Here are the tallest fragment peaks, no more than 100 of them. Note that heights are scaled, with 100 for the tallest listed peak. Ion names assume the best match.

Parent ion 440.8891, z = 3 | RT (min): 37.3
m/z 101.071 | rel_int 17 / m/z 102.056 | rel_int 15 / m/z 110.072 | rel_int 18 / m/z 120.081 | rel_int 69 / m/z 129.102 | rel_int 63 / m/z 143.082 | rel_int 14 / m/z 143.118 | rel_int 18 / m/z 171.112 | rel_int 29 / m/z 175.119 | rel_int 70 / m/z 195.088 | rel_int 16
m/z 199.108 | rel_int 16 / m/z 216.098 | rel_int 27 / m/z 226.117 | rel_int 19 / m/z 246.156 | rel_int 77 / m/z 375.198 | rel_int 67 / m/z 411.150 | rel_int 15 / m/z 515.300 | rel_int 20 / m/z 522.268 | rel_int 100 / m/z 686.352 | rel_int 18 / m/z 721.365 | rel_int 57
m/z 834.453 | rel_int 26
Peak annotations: 175.12: y1; 246.16: y2; 375.20: y3; 522.27: y4; 721.37: y6; 834.45: y7; 216.10: a2; 101.07: imm(Q); 102.06: imm(E); 120.08: imm(F)
ID: NEDKIAQFEAR
Probability: 0.99
Alternatives: none found
Elemental formula: C56H89N17O20
Monoisotopic mass: 1319.6470 Da
Error: -1.1 ppm
Share of listed intensity explained: 68%
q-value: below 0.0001
Source protein: 3-isopropylmalate dehydratase small subunit (leuD, A0ACD4B1Q0)
Measured neutral mass: 1319.645 Da
Residues whose order the peaks leave open: N1-K4, A6-Q7

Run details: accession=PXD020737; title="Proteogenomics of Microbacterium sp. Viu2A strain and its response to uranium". Sample source (organism): Microbacterium sp. Digestion protease: trypsin. Tandem mass spectra were obtained on Q Exactive HF.